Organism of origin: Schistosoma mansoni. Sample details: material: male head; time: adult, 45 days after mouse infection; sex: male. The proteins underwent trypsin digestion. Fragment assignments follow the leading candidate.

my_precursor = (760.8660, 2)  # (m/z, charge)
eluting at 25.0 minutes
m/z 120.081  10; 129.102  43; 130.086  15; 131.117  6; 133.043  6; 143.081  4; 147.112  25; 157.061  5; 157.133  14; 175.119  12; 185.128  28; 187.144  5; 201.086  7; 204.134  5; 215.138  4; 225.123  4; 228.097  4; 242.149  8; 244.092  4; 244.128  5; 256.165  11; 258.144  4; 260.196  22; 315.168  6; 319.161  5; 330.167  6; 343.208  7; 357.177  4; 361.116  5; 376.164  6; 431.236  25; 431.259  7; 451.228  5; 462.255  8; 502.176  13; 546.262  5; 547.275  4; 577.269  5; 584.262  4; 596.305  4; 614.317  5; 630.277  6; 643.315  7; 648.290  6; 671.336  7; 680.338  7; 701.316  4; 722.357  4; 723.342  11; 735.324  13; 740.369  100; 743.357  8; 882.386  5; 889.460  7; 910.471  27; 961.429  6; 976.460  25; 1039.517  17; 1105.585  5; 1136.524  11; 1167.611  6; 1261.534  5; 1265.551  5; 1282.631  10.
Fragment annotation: 147.112 y1 +K, 260.196 y2 +L, 462.255 y4 +SD, 889.460 y8, 1136.524 y10 +C[+57.0215]S, 185.128 b2 +LA, 256.165 b3 +A, 1261.534 b12, 129.102 y1-H2O, 130.086 y1-NH3, 743.357 y7-H2O, 157.133 a2, 361.116 internal AEC[+57.0215], 376.164 internal C[+57.0215]SK, 502.176 internal PSDSD, 133.043 imm. C(cam)
Top hit: LAAEC[+57.0215]SKPSDSDLK
Confidence: 99%
Modifications: carbamidomethylation on C5 | Bonds covered: 7 of 13 | From protein: Adenylyl cyclase-associated protein (G4LVI8) | Position in protein: 89-102 | Order not fixed by the main ion series: L1-A2, C5-S6, K7-D10, S11-D12